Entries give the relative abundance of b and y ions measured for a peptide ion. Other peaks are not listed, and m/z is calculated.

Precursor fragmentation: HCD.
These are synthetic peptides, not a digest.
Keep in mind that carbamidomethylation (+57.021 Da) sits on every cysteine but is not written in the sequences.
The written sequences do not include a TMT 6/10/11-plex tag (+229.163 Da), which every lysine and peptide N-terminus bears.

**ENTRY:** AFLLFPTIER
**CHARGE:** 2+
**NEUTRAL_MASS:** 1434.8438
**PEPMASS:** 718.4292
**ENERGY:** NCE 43
m/z (Th)   int        ion
--------------------------------
175.119    87         y_1
301.207    71         b_1
304.162    11         y_2
417.246    7          y_3
448.276    85         b_2
518.293    4          y_4
561.360    100        b_3
615.346    30         y_5
674.444    96         b_4
762.414    16         y_6
821.512    41         b_5
875.499    15         y_7
988.583    9          y_8
1019.613   3          b_7
1135.651   14         y_9

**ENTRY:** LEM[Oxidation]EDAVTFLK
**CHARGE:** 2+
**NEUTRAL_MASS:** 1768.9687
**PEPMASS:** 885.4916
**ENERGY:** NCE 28
m/z (Th)   int        ion
--------------------------------
343.254    57         b_1
376.276    100        y_1
472.297    65         b_2
489.360    46         y_2
619.332    5          b_3
636.428    43         y_3
737.476    73         y_4
748.375    6          b_4
836.544    23         y_5
863.402    28         b_5
907.581    80         y_6
934.439    19         b_6
1022.608   27         y_7
1033.507   14         b_7
1134.555   10         b_8
1151.651   17         y_8
1281.623   7          b_9
1298.686   6          y_9
1394.708   13         b_10
1427.729   7          y_10

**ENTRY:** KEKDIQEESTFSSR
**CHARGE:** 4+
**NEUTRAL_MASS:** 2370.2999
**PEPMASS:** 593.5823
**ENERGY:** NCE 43
m/z (Th)   int        ion
--------------------------------
175.119    21         y_1
262.151    5          y_2
294.218    2          b_1++
349.183    13         y_3
358.581    3          b_3+++
358.739    5          b_2++
396.923    100        b_4+++
434.618    11         b_5+++
477.304    19         b_6+++
496.251    15         y_4
520.318    14         b_7+++
537.368    1          b_3++
563.333    13         b_8+++
587.428    1          b_1
592.343    6          b_9+++
594.881    20         b_4++
597.299    11         y_5
626.026    2          b_10+++
651.423    3          b_5++
684.331    18         y_6
715.453    4          b_6++
716.471    2          b_2
733.070    5          b_13+++
779.974    4          b_7++
813.374    9          y_7
844.495    3          b_8++
888.011    2          b_9++
942.416    8          y_8
1070.475   3          y_9
1183.559   7          y_10
1298.586   1          y_11